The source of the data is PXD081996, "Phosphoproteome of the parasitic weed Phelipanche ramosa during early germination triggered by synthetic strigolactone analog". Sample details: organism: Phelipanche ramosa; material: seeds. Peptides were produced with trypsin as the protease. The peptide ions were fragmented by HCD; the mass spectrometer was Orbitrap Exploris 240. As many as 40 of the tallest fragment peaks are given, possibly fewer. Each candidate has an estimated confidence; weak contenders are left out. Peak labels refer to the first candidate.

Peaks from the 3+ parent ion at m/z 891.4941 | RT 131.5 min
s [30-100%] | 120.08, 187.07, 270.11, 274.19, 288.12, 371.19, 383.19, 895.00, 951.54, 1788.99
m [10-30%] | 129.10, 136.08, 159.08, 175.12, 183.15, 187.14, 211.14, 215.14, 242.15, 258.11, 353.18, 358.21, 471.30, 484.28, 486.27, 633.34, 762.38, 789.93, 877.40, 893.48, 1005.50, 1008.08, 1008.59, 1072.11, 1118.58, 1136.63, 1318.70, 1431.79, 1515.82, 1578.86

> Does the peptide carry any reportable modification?
None to report.

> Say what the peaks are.
895.00 [y15^2]; 274.19 [y2]; 288.12 [b3]; 270.11 [b3-H2O]; 951.54 [y16^2]; 371.19 [internal-IEQ]; 120.08 [imm. F]; 1788.99 [y15]; 383.19 [b4-H2O]; 187.07 [b2]; 1318.70 [y11]; 1005.50 [y8]; 1008.59 [y17^2 13C]; 187.14 [internal-TI-CO]; 258.11 [internal-EQ]; 877.40 [y7]; 353.18 [internal-IEQ-H2O]; 1118.58 [y9]; 183.15 [internal-LP-CO]; 762.38 [y6]; 1136.63 [y19^2]; 1008.08 [y17^2]; 358.21 [internal-PIF]; 175.12 [y1]; 159.08 [a2]; 211.14 [internal-LP]; 1578.86 [y13]; 789.93 [y13^2]; 215.14 [internal-TI]; 242.15 [internal-QL]; 1072.11 [y18^2]; 1431.79 [y12]; 486.27 [y4]; 484.28 [internal-IEQL]; 633.34 [y5]; 471.30 [internal-LPIF]

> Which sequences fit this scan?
{"DATIEQLLPIFLSLLKDEFPDVR": "99%"}

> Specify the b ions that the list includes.
b2 and b3.

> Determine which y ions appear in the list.
y1, y2, y4, y5, y6, y7, y8, y9, y11, y12, y13, y15, y16, y17, y18 and y19.